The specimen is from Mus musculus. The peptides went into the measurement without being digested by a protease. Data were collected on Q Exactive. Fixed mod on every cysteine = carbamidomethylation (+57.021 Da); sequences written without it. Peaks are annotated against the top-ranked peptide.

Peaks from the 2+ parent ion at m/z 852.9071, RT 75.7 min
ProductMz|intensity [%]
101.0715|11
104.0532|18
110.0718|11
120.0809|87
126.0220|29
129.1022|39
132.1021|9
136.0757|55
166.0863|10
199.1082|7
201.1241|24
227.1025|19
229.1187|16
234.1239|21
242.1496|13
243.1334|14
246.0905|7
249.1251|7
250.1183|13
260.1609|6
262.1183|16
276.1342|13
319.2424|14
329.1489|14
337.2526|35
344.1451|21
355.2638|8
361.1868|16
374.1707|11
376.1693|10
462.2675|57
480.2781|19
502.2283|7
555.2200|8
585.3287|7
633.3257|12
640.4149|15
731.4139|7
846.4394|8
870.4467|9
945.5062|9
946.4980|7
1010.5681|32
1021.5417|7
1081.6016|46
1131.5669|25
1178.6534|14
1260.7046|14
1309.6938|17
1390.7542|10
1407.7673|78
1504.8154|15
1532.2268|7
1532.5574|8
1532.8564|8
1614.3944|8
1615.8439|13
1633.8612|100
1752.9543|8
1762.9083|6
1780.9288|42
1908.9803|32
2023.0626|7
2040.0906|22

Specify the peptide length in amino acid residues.
A total of 14 residues.

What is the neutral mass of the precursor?
Evaluating 2 × (m/z − 1.00728) gives 1703.800 Da.

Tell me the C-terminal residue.
Phenylalanine, written F.

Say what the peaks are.
y1 +F 166.0863; y2 +Y 329.1489; b2 +NF 262.1183; b3 +V 361.1868; b6 +KLE 731.4139; b7 +D 846.4394; b8 +V 945.5062; b10 +AD 1131.5669; a2 234.1239; internal EDV 344.1451; immonium M 104.0532; immonium F 120.0809; immonium Y 136.0757

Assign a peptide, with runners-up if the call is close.
NFVKLEDVADMNYF (90%)